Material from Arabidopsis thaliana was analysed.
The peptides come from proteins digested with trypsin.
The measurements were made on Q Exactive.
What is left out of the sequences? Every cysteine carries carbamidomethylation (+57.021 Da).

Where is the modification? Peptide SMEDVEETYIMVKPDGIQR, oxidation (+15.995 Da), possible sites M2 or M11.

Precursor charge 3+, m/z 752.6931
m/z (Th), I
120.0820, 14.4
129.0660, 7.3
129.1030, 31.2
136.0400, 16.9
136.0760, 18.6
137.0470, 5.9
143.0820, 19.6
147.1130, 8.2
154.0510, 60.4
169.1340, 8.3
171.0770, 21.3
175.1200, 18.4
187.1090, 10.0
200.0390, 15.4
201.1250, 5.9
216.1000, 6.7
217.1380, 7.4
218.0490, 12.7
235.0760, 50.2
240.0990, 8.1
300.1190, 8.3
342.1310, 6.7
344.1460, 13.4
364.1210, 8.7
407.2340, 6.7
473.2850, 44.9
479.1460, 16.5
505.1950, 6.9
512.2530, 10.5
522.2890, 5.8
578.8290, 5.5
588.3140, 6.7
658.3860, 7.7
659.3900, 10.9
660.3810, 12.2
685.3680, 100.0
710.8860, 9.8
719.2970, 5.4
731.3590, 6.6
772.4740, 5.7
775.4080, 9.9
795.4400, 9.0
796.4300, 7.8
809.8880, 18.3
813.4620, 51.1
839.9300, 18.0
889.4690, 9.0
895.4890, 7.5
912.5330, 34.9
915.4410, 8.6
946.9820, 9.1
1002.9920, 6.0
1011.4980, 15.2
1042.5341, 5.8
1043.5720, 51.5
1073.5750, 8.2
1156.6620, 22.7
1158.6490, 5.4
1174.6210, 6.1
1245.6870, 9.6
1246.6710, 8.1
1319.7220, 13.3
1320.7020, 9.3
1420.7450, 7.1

SM[Oxidation]EDVEETYIMVKPDGIQR, with M2 as the site. The ions b2 at 235.0760, y9 at 1043.5720 and y10 at 1156.6620 fit M2 and not M11.

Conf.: very strong, 99%
Assigned peaks:
- 136.0760: immonium Y
- 171.0770: b2-64
- 175.1200: y1
- 235.0760: b2
- 300.1190: b3-64
- 344.1460: int. EDV
- 364.1210: b3
- 407.2340: y7^2
- 473.2850: y4
- 479.1460: b4
- 522.2890: y9^2
- 578.8290: y10^2
- 588.3140: y5
- 685.3680: y6
- 710.8860: y12^2
- 731.3590: precursor-64^3
- 775.4080: y13^2
- 796.4300: y7-17
- 813.4620: y7
- 839.9300: y14^2
- 889.4690: y15^2
- 912.5330: y8
- 946.9820: y16^2
- 1002.9920: y17-17^2
- 1011.4980: y17^2
- 1043.5720: y9
- 1156.6620: y10
- 1319.7220: y11